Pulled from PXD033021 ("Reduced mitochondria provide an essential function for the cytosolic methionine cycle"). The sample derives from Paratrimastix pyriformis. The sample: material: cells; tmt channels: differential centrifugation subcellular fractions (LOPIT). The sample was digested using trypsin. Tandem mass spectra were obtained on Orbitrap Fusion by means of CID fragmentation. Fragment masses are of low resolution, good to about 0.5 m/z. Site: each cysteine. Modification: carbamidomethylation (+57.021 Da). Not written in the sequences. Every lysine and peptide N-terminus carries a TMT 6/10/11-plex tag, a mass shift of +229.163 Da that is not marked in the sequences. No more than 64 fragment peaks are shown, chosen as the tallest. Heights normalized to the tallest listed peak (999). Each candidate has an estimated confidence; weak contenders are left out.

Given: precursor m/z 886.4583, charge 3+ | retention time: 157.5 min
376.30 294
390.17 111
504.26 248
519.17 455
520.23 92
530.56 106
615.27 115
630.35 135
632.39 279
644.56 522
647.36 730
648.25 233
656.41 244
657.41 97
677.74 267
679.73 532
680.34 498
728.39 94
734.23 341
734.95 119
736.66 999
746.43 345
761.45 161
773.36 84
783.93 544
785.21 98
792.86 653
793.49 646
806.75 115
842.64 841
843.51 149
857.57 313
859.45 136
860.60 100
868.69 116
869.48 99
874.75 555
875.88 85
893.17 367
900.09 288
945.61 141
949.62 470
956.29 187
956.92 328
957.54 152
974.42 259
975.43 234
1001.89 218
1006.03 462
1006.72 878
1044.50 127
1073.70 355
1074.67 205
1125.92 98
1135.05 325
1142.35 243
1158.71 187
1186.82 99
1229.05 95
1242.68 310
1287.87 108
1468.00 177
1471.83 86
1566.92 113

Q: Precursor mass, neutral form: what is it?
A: 2656.353 Da, calculated as (m/z − 1.00728) × 3.

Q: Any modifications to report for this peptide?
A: No, none to report.

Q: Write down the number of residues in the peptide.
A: Its length is 23 residues.

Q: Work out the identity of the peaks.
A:
y3 +QSR 390.17
y4 +E 519.17
y5 +Q 647.36
y6 +V 746.43
y7 +L 859.45
y8 +D 974.42
y9 +V 1073.70
y10 +L 1186.82
b11(2+) 644.56
b12(2+) +A 679.73
b13 +L 1471.83
b13(2+) 736.66
b14(2+) +L 792.86
b15(2+) +V 842.64
b16(2+) +D 900.09
b17(2+) +L 956.92
b18(2+) +V 1006.03
b20(2+) +QE 1135.05
y5-NH3 630.35
y6-H2O 728.39
b14-H2O 1566.92
b14-H2O(2+) 783.93
b20-H2O(2+) 1125.92
y4 iso1 520.23
y5 iso1 648.25
y9 iso1 1074.67

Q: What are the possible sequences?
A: TDQGGDADAQVALLVDLVQEQSR
Probability correct: 99%
Close rivals: none

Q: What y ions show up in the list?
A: y3, y4, y5, y6, y7, y8, y9 and y10.